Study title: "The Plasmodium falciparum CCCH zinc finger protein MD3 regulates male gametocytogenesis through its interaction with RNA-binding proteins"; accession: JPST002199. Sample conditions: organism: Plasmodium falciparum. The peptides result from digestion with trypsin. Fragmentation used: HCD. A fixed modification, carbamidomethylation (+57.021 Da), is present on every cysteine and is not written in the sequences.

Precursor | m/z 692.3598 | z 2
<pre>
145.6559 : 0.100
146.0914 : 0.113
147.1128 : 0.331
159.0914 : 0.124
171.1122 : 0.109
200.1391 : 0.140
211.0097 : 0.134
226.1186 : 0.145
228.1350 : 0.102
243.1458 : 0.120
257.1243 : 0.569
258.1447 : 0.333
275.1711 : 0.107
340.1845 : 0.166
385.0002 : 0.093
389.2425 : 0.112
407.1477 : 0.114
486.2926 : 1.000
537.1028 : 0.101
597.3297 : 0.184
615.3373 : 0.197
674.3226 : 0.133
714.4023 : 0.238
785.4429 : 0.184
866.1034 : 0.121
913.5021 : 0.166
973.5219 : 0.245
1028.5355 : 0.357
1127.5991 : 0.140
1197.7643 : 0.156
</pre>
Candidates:
1. GAQVDQAVEPLEK | very high
Modifications: none
Theoretical neutral mass: 1382.7042 Da
Mass error: +0.6 ppm
Matched intensity: 68%
Backbone bonds with an ion: 9 of 12
Stretches of unproven order: G1-Q3, L11-E12
Peaks accounted for:
147.11	y1
171.11	int. AV
200.14	int. QV-CO
228.14	int. QV
257.12	b3
258.14	y2-H2O
389.24	y3
486.29	y4
597.33	y5-H2O
615.34	y5
714.40	y6
785.44	y7
913.50	y8
1028.54	y9
1127.60	y10